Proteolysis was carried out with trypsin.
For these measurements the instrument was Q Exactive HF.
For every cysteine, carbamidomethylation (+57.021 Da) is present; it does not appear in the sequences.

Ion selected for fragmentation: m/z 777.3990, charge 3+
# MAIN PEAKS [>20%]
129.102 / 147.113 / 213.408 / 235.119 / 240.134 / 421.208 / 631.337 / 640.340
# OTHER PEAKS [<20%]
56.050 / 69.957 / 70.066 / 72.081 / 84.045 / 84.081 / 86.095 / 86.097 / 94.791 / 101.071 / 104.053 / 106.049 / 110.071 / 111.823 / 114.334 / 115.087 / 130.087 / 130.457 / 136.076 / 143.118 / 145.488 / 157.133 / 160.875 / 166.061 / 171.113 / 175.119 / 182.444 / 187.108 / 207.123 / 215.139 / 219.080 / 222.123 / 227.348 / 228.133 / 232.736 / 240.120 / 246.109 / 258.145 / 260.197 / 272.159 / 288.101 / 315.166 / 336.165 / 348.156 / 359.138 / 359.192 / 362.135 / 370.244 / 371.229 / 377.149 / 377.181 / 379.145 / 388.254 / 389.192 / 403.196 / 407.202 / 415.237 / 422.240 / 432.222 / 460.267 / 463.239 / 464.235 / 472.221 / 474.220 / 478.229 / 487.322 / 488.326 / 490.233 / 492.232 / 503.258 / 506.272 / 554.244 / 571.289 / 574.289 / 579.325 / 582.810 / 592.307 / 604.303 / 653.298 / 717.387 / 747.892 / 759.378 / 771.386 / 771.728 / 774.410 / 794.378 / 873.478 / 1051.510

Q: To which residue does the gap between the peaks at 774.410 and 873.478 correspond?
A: Between the peaks lies a gap of 99.068, matching valine (V), for which the residue mass is 99.068.

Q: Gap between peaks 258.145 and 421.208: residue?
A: The gap is 163.063, which matches tyrosine (Y), residue mass 163.063.

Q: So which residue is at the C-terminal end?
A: The residue is arginine (R).

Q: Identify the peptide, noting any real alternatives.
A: EKYGPYVVDPHTAVGLTAQER
Estimated probability: 99%

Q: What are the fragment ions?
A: P immonium 70.066 | V immonium 72.081 | E-H2O immonium 84.045 | K-NH3 immonium 84.081 | L/I immonium 86.097 | Q immonium 101.071 | H immonium 110.071 | Y immonium 136.076 | internal AV-CO 143.118 | internal AV 171.113 | y1 175.119 | internal PH-CO 207.123 | internal LT 215.139 | internal AVG 228.133 | internal PH 235.119 | b2-H2O 240.134 | b2 258.145 | internal TAV 272.159 | internal PHT 336.165 | internal VGLT 371.229 | b3-H2O 403.196 | internal PHTA 407.202 | b3 421.208 | y3 432.222 | b4 478.229 | y4 503.258 | internal PHTAV 506.272 | internal PYVVD 574.289 | y11-H2O^2 582.810 | y5 604.303 | y12-H2O^2 631.337 | y12^2 640.340 | y6 717.387 | precursor-H2O^3 771.386 | precursor-NH3^3 771.728 | y7 774.410 | y8 873.478 | b9 1051.510

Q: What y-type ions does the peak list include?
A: y1, y3, y4, y5, y6, y7, y8 and y12.

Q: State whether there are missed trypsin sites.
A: The count is 1, after K2.